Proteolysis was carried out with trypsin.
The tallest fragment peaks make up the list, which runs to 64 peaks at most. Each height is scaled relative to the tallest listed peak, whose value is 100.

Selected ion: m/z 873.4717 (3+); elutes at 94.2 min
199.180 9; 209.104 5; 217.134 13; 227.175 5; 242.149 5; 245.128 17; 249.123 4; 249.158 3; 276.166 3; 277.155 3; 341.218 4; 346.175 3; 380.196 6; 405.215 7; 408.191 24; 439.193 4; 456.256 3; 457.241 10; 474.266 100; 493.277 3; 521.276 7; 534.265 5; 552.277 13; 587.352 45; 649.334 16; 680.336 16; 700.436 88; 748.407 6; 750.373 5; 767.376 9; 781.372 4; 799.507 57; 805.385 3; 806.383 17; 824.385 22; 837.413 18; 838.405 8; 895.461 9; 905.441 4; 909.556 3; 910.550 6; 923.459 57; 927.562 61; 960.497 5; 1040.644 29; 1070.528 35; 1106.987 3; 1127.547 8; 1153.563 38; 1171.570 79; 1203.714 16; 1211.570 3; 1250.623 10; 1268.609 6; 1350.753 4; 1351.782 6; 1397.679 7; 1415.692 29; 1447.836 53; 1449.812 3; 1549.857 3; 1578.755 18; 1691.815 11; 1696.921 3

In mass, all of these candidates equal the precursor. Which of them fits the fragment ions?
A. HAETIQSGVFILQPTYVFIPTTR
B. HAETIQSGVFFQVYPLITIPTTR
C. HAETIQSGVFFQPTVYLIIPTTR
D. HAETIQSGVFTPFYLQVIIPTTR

It's D: HAETIQSGVFTPFYLQVIIPTTR. Match counts for b and y ions: 11 for A, 11 for B, 12 for C and 21 for D.

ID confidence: 0.99
Assigned peaks: {"474.266": "y4", "700.436": "y6", "1171.570": "b11", "927.562": "y8", "799.507": "y7", "923.459": "b9", "1447.836": "y12", "587.352": "y5", "1153.563": "b11-H2O", "1070.528": "b10", "1415.692": "b13", "1040.644": "y9", "408.191": "internal-PFY", "824.385": "b8", "837.413": "b15-H2O²⁺", "1578.755": "b14", "806.383": "b8-H2O", "245.128": "internal-PF", "1203.714": "y10", "680.336": "b6", "649.334": "internal-PFYLQ", "552.277": "b5", "217.134": "internal-PF-CO", "1250.623": "b12-H2O", "457.241": "y4-NH3", "895.461": "a9", "199.180": "internal-II-CO", "767.376": "b7", "521.276": "internal-PFYL", "405.215": "internal-YLQ", "1397.679": "b13-H2O", "1268.609": "b12", "748.407": "internal-PFYLQV", "209.104": "b2", "242.149": "internal-IQ", "227.175": "internal-II", "534.265": "b5-H2O", "341.218": "internal-LQV", "781.372": "b14-NH3²⁺", "249.123": "internal-FT", "905.441": "b9-H2O", "439.193": "b4", "249.158": "internal-YL-CO", "277.155": "internal-YL", "346.175": "internal-FTP", "909.556": "y8-H2O", "276.166": "y2", "456.256": "y4-H2O"}